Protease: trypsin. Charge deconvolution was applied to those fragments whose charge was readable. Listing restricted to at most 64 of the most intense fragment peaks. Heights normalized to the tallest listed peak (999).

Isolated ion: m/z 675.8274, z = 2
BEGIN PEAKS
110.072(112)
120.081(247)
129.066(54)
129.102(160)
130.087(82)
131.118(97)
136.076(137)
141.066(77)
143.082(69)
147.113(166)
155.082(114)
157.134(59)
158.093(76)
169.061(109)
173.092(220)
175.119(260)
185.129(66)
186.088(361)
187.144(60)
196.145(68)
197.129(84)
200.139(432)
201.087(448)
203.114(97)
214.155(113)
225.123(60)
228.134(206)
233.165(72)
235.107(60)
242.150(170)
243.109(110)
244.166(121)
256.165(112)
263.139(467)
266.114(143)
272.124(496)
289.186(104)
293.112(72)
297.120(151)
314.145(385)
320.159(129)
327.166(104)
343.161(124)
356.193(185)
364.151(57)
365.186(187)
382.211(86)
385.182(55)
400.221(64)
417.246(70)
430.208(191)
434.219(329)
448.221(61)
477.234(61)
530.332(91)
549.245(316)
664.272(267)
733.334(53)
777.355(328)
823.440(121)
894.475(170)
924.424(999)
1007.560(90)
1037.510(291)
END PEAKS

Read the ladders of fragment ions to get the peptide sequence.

Precursor m/z = 675.8274, charge = 2+, neutral mass = 1349.640 Da.

For the y series, read from the C-terminus and start from water plus a proton (19.018):
y1 175.119: +156.101 = R
y3 434.219: +259.100 = a gap that could be C(+57.02) + V, or M + Q
y4 549.245: +115.026 = D
y5 664.272: +115.027 = D
y6 777.355: +113.083 = L/I
y7 924.424: +147.069 = F
y8 1037.510: +113.086 = L/I
MH+ - last y ion: 313.14 = a gap, left open

With a proton (1.007) as the starting point, the b ladder from the N-terminus reads:
b2 186.088: +185.081 = a gap that could be A + N, or G + Q
b3 314.145: +128.057 = Q

These steps get as far as [185.081]QLFLDD[259.100]R, leaving the gaps open. Each L may be isoleucine.

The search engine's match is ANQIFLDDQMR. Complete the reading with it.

185.081 = AN (calculated 185.080)
259.100 = QM (calculated 259.099)
Calculated mass 1349.640 Da; observed 1349.640 Da.

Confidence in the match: near certain, 99%
Matched peaks: 120.081 -> immonium F | 158.093 -> a_2 | 169.061 -> b_2-NH3 | 175.119 -> y_1 | 186.088 -> b_2 | 297.120 -> b_3-NH3 | 314.145 -> b_3 | 356.193 -> int NQI | 434.219 -> y_3 | 549.245 -> y_4 | 664.272 -> y_5 | 777.355 -> y_6 | 924.424 -> y_7 | 1037.510 -> y_8